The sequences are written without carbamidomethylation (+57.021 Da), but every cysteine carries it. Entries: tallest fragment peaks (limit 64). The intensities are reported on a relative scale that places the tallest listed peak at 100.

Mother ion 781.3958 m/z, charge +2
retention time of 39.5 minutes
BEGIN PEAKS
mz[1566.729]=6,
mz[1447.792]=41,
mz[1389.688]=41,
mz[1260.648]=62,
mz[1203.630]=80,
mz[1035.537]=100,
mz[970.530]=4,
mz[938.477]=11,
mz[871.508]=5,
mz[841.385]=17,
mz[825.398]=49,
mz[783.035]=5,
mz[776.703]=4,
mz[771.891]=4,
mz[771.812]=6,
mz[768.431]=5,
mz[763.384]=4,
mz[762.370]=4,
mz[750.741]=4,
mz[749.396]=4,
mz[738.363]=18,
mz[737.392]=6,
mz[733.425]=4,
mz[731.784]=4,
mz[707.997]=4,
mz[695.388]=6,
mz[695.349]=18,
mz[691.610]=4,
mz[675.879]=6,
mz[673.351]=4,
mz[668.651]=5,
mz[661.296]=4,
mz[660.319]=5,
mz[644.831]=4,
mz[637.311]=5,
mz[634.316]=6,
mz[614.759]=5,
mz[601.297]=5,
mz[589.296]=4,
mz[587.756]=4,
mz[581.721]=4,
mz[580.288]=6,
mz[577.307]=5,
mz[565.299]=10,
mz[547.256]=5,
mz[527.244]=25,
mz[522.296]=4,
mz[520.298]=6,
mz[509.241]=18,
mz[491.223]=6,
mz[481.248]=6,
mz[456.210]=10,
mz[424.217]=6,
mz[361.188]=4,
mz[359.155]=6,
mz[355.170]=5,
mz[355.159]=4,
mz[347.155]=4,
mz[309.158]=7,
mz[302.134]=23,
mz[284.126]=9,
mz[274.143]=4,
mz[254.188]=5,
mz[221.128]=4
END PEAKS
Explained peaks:
  522.296 y4+
  637.311 y5+
  738.363 y6+
  825.398 y7+
  938.477 y8+
  1035.537 y9+
  1203.630 y11+
  1260.648 y12+
  1389.688 y13+
  695.349 y13++
  302.134 b3+
  359.155 b4+
  456.210 b5+
  527.244 b6+
  737.392 b8+
  284.126 b3-H2O+
  509.241 b6-H2O+
  274.143 a3+
  355.159 internal AEGP
Possible peptides:
1) TAEGPAPISTDDIFK: 0.99
Chemical formula: C69H108N16O25
Calculated mass: 1560.7672 Da
Explained intensity: 64%
Protein's organism: Caulobacter vibrioides
Observed mass: 1560.777 Da
Cleavage: one end was not made by the enzyme

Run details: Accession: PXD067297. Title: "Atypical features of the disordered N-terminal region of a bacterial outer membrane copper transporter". The sample was obtained from Caulobacter vibrioides NA1000. Sample conditions: strain: NA1000; medium: PYE. The peptides result from digestion with trypsin. The peptides were measured on timsTOF Pro.